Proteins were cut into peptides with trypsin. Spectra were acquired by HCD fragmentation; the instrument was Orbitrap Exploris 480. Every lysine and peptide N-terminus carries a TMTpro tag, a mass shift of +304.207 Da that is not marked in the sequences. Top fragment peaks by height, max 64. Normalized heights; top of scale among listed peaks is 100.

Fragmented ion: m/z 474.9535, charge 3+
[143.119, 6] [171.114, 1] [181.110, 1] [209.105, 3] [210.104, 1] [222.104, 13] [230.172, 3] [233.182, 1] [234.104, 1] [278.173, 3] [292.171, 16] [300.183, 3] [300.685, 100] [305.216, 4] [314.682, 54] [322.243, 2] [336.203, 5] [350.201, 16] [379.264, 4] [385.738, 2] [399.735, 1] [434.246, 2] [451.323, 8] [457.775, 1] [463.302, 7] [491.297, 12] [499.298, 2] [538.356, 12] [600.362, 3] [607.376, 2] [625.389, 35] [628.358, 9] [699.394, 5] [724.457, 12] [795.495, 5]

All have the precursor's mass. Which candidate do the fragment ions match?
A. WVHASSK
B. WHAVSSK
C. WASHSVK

Pick B, WHAVSSK.

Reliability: very high
Peak assignments: internal AV-CO 143.119 | internal AV 171.114 | internal HA-CO 181.110 | internal HA 209.105 | tag ion 305.216 | b2++ 314.682 | b3++ 350.201 | b4++ 399.735 | b5-H2O++ 434.246 | y1 451.323 | y6-H2O++ 457.775 | a1 463.302 | b1 491.297 | y2 538.356 | a2 600.362 | y3-H2O 607.376 | y3 625.389 | b2 628.358 | b3 699.394 | y4 724.457 | y5 795.495